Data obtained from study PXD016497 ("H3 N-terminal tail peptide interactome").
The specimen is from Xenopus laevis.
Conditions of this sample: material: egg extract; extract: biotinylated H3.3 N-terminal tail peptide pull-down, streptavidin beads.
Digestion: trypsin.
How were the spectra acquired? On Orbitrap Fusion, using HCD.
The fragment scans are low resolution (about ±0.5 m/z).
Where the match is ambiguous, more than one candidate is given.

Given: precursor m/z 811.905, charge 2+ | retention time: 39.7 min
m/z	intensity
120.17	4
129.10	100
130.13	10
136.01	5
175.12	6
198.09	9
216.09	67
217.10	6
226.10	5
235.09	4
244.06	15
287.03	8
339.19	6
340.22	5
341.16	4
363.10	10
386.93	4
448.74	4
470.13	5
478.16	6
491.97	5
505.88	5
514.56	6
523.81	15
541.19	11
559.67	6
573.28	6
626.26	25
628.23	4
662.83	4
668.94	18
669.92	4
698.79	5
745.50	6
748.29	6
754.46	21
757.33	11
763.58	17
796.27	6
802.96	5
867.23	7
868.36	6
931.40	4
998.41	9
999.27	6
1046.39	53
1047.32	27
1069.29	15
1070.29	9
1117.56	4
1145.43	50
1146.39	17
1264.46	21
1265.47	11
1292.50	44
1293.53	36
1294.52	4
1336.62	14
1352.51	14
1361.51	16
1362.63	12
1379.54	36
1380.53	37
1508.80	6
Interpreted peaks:
226.10 → y2-H2O
244.06 → y2
478.16 → y4
523.81 → b10²⁺
541.19 → b5
573.28 → b11²⁺
628.23 → b6
754.46 → y14²⁺ or b14²⁺
757.33 → b7
802.96 → parent-H2O²⁺
931.40 → b9
1046.39 → b10
1047.32 → b10+i
1145.43 → b11
1146.39 → b11+i
1264.46 → a12
1292.50 → b12
1293.53 → b12+i
1361.51 → b13-H2O
1362.63 → b13-H2O+i
1379.54 → b13
1380.53 → b13+i
Candidate: DGRVLSESSDVFSKP - very high
PTMs: none
Theoretical neutral mass: 1621.7948 Da
Intensity explained: 49%
Bond coverage: 8 of 14
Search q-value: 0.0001
Observed mass: 1621.795 Da